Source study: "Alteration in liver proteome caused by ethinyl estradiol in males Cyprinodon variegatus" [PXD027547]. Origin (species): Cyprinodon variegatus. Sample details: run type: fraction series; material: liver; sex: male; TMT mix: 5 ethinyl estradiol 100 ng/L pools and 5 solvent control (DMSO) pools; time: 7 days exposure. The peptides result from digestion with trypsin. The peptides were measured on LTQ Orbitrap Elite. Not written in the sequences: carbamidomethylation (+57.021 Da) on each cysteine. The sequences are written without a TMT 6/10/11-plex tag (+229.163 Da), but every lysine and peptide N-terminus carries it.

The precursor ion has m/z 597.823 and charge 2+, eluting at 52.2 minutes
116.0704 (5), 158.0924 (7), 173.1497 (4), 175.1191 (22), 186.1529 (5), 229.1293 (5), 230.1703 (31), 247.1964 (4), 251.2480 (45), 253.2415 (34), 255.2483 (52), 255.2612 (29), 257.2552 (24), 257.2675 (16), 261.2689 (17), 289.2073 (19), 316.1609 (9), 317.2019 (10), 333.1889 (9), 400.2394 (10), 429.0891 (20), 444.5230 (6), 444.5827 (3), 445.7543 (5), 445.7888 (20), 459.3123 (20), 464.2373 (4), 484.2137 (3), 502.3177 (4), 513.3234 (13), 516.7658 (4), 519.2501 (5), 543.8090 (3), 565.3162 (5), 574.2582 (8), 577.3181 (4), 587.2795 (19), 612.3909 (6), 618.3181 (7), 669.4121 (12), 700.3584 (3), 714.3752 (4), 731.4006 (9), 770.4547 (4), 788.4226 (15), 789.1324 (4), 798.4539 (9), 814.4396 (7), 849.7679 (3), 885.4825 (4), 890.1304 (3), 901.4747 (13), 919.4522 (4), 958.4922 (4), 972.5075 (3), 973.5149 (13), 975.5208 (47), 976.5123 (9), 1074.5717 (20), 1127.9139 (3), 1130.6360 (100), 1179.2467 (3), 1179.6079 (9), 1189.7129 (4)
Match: SM[+15.9949]IVGESAR
Estimated probability: 0.90
Other possibilities: none close
Mods: oxidation on M2 | Elemental formula: C46[13C]4H88N13[15N]O17S | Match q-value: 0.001 | Order not fixed by the main ion series: G5-E6, S7-A8
Matched peaks:
158.0924 y1-NH3
175.1191 y1
229.1293 y2-NH3
230.1703 tag ion
289.2073 a1
316.1609 y3-NH3
317.2019 b1
333.1889 y3
400.2394 b2-CH4SO
464.2373 b2
513.3234 b3-CH4SO
519.2501 y5
577.3181 b3
612.3909 b4-CH4SO
618.3181 y6
669.4121 b5-CH4SO
714.3752 y7-NH3
731.4006 y7
798.4539 b6-CH4SO
814.4396 y8-CH4SO
885.4825 b7-CH4SO